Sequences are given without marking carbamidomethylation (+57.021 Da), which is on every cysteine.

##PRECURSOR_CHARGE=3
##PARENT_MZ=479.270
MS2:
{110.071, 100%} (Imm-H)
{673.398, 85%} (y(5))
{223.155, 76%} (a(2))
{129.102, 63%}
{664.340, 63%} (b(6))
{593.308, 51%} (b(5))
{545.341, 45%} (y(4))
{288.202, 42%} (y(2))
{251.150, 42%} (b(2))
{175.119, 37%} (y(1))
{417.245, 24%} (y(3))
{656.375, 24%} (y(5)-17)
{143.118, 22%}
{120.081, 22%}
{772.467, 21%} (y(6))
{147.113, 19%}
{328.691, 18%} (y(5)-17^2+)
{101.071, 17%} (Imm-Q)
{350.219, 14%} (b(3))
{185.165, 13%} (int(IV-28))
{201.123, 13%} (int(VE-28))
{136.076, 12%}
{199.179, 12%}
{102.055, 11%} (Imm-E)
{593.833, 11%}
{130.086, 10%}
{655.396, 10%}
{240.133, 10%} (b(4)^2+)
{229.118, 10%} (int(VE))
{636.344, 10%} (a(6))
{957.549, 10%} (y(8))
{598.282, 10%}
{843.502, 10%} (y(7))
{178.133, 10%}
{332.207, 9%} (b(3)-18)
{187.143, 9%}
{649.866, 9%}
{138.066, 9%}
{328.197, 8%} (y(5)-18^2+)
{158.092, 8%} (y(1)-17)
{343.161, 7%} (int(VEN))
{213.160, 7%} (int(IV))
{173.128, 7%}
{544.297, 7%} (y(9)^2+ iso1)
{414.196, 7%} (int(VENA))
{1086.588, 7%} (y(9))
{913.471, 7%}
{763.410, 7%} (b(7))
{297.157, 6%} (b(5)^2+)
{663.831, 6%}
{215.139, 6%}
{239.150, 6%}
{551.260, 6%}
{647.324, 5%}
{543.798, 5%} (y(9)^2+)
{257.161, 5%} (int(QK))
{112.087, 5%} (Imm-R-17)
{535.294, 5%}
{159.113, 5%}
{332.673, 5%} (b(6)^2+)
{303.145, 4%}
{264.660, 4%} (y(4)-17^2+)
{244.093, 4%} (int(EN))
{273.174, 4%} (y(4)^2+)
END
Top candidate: HIVENAVQKELR
Conf.: firm
Theoretical neutral mass: 1434.7943 Da
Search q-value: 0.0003
From protein: Importin-5 (Ipo5, Q8BKC5)
Location: 540-551
Protein's organism: Mus musculus
Order not shown by the fragments: H1-I2

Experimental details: The sample was taken from Mus musculus. The enzyme used for digestion was trypsin. Spectra were acquired on Q Exactive.